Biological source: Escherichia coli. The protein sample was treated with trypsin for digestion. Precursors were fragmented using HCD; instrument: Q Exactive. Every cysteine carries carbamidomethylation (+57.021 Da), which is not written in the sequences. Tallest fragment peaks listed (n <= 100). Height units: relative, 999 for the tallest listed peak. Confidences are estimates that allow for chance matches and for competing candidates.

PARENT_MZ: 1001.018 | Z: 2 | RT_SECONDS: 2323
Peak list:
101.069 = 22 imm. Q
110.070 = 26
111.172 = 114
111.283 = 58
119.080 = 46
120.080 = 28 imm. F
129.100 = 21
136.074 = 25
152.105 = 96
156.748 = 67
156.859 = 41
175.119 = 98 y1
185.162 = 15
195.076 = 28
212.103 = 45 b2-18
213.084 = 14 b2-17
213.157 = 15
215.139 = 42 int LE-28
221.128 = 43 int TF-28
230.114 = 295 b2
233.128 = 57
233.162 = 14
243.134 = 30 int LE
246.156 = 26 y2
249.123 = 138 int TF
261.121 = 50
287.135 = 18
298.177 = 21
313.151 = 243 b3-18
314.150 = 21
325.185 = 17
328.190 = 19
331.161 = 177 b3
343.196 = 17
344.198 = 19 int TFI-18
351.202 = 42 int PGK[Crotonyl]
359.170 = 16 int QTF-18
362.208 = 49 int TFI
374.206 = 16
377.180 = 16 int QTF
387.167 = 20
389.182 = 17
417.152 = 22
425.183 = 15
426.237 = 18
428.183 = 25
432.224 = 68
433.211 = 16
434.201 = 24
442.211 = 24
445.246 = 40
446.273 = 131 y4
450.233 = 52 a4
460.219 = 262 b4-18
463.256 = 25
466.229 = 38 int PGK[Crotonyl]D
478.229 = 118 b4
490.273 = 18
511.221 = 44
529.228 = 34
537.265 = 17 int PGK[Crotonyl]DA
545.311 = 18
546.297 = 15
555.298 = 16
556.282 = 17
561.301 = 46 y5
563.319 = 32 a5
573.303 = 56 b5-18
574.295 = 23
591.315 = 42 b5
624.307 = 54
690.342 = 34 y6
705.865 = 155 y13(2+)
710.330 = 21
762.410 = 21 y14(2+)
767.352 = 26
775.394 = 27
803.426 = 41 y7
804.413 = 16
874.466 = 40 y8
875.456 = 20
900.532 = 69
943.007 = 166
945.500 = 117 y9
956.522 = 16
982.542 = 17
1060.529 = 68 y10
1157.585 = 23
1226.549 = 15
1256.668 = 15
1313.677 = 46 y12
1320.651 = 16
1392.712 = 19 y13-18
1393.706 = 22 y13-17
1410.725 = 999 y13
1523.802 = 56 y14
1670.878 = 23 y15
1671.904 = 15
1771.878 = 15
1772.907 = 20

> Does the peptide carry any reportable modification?
The answer is yes: crotonylation on K8.

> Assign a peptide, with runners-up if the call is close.
TQTFIPGK[Crotonyl]DAALEDSIAR (99%)

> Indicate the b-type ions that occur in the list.
b2, b3, b4 and b5.

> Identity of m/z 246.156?
The signal at m/z 246.156 corresponds to y2, namely the last 2 residues (AR), charge 1+.

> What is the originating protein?
Ribosomal protein S12 methylthiotransferase accessory factor YcaO (ycaO, P75838), residues 2 to 19.

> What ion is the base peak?
Peak at m/z 1410.725, assigned y13: the last 13 residues (PGKDAALEDSIAR), charge 1+.